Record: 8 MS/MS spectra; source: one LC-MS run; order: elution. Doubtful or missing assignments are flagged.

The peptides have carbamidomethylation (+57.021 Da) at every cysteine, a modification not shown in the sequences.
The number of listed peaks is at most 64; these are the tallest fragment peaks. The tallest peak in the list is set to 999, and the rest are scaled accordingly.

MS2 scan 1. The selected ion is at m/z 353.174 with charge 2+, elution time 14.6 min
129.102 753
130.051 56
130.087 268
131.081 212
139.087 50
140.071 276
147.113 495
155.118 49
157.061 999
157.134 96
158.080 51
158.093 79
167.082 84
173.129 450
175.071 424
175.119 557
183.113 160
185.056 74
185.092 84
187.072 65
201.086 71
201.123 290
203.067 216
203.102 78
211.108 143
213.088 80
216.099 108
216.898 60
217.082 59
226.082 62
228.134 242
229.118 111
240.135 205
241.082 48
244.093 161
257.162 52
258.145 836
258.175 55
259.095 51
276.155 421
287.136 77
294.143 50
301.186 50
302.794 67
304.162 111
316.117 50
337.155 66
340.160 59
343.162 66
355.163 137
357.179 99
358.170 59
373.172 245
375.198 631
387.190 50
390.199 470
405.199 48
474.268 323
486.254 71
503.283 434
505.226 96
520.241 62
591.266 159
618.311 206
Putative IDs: unidentified
Observed mass: 704.333 Da

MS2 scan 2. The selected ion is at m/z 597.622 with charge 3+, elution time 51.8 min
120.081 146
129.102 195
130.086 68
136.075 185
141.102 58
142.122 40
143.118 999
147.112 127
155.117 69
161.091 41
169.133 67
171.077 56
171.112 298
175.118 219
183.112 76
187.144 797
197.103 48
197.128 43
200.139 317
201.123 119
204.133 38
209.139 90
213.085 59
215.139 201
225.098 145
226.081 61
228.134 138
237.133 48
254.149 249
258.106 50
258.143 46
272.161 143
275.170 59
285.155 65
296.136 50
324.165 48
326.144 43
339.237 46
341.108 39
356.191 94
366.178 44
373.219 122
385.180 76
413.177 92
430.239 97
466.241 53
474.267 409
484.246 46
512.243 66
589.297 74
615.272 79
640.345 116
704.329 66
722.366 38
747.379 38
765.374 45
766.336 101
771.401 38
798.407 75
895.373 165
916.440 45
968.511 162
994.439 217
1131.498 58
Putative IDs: unknown
Observed mass: 1789.844 Da
A peptide near this m/z would explain some peaks: NIGISAHIDAGK, charge 2, m/z 598.33; its peaks: y1 = 147.112 | y2 = 204.133 | b2 = 228.134 | y3 = 275.170 | b3 = 285.155 | y6 = 640.345 | y8 = 798.407 | y10 = 968.511

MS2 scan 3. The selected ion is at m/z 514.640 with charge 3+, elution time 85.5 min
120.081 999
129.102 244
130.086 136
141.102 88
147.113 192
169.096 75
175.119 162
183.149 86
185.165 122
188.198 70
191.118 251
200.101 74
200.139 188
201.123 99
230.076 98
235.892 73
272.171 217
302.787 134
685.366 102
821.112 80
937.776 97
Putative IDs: unknown
Observed mass: 1540.898 Da

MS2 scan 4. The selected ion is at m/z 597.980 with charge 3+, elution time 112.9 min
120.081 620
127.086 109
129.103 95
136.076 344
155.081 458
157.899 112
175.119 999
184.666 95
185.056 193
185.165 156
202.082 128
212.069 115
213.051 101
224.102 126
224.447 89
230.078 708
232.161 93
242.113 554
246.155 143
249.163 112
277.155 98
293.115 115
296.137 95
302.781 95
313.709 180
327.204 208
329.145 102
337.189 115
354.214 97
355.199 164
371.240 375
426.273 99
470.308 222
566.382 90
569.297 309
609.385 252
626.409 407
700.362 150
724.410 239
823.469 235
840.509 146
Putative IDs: no confident match
Observed mass: 1790.918 Da

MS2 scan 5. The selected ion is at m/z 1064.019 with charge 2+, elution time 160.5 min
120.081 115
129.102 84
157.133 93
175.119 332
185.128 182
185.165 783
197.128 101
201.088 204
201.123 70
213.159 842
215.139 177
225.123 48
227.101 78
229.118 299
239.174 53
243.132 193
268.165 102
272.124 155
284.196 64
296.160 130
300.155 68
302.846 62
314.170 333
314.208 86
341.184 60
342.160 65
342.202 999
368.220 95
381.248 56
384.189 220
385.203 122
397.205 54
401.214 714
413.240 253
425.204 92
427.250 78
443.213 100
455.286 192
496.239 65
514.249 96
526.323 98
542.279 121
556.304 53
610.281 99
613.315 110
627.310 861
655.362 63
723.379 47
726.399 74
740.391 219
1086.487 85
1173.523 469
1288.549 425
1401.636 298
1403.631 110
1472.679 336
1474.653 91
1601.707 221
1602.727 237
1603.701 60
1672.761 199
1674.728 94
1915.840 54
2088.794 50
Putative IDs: unidentified
Observed mass: 2126.023 Da

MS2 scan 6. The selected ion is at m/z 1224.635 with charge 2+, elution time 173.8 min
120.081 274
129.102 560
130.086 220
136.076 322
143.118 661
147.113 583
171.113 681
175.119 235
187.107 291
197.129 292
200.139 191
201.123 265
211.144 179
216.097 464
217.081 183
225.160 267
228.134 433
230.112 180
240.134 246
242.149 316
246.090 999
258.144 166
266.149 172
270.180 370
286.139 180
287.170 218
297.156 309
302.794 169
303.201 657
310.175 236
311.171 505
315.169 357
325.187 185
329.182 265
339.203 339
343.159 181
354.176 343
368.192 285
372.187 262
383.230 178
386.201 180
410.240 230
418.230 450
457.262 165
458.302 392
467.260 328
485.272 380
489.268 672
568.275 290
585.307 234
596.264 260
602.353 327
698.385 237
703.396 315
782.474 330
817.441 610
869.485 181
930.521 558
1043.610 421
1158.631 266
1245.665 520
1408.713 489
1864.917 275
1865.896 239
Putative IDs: no confident match
Observed mass: 2447.255 Da

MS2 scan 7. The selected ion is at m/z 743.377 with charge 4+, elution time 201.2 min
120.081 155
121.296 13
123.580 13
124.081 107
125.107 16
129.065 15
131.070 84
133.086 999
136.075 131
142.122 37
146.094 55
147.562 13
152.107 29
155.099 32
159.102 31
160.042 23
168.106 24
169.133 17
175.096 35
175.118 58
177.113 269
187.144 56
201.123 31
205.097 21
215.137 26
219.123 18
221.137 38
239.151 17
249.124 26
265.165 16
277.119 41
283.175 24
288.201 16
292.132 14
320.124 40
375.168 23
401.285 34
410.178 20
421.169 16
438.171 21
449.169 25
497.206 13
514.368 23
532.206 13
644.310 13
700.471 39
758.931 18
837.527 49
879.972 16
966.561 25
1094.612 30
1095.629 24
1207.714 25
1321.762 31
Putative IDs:
- LTNGFEVSSYIGGEGHNLQEHSVILIR with an M+1 precursor | 0.90
Observed mass: 2969.479 Da (M+1 peak) | Order taken from the database: L1-T2, N3-I11, G12-H16, S22-V23
Peak identities: imm(F) = 120.081 | imm(Y) = 136.075 | y1 = 175.118 | a2 = 187.144 | b2 = 215.137 | y2 = 288.201 | y3 = 401.285 | internal EGHN = 438.171 | y4 = 514.368 | b6-H2O = 644.310 | y6 = 700.471 | y7 = 837.527 | y16++ = 879.972 | y8 = 966.561 | y9 = 1094.612 | y10 = 1207.714 | y11 = 1321.762

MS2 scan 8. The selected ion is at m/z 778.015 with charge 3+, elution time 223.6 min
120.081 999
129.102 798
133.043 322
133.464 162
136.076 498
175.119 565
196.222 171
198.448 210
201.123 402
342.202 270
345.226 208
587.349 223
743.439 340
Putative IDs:
- KVEDDDFGFCESCGVEIGIR | 0.60
- another sequence or form | 0.40
Observed mass: 2331.023 Da
Peak identities: imm(F) = 120.081 | imm(C(cam)) = 133.043 | y1 = 175.119 | internal VEI = 342.202 | y3 = 345.226 | y5 = 587.349 | y7 = 743.439

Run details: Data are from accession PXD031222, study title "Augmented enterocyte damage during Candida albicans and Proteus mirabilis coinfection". The study covers Candida albicans and Proteus mirabilis HI4320. The study asks why coinfection of enterocytes with Candida albicans and Proteus mirabilis causes more host cell damage than either microbe alone. For proteomics, P. mirabilis was grown in plain cell culture medium (KBM) or in Candida-conditioned KBM (CCM) for 5 h. Bacterial pellets (proteome) and supernatants (secretome) were analysed to compare hemolysin HpmA abundance. The sample: strain: HI4320; medium: KBM cell culture medium; treatment: none (unconditioned medium); time: 5 h. Protein digestion was performed with trypsin. What were the spectra measured on? Q Exactive HF.